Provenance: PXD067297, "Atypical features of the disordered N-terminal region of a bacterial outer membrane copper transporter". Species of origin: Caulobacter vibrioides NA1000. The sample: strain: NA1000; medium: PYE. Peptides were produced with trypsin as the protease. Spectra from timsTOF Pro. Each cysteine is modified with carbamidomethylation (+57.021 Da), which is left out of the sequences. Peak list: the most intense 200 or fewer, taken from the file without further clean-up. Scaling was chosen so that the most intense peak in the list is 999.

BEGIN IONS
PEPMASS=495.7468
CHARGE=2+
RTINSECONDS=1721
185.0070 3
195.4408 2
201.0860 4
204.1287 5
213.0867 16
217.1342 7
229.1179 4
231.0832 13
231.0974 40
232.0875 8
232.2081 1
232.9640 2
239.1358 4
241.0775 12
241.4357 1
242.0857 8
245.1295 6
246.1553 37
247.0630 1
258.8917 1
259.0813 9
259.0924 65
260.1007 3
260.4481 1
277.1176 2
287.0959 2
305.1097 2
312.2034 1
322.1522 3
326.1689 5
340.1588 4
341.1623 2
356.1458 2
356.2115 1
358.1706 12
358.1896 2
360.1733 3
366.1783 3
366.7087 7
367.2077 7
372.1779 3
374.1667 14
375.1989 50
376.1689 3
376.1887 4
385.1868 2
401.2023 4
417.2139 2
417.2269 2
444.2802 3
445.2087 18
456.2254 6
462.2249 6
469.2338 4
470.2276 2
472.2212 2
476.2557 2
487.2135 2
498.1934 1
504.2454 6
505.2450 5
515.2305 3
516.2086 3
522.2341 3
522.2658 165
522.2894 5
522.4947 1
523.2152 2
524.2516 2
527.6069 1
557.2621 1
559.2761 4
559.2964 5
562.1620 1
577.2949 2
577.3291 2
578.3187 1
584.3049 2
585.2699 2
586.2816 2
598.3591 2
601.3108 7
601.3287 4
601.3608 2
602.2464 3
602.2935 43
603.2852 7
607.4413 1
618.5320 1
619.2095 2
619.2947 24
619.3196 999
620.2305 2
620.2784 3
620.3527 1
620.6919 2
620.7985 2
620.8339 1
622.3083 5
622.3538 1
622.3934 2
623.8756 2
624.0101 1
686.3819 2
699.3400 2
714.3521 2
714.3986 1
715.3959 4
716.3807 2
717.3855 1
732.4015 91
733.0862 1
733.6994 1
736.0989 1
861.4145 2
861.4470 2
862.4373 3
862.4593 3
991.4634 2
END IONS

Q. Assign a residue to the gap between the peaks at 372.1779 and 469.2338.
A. The residue mass of proline (P) is 97.0528, which matches the gap of 97.0559.

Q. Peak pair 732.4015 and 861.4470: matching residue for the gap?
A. The separation is 129.0455, consistent with glutamate (E) at residue mass 129.0426.

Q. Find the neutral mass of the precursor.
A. 989.479 Da, calculated as (m/z − 1.00728) × 2.

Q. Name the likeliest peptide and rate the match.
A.
1. EEIPFEAR	99%

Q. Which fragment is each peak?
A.
int. EA 201.09
int. PF-CO 217.13
a2 231.10
int. PF 245.13
y2 246.16
b2 259.09
int. FE 277.12
y3-NH3 358.17
y6-NH3 2+ 358.19
y6 2+ 366.71
b3 372.18
y3 375.20
int. PFEA 445.21
b4 469.23
y4 522.27
y5-H2O 601.31
y5-NH3 602.29
y5 619.32
y6-H2O 714.40
y6 732.40
y7 861.45

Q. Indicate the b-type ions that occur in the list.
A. b2, b3 and b4.

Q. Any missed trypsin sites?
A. Missed sites: 0.

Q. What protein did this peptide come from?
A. Proline iminopeptidase (CCNA_00357, A0A0H3C4C7), residues 342 to 349.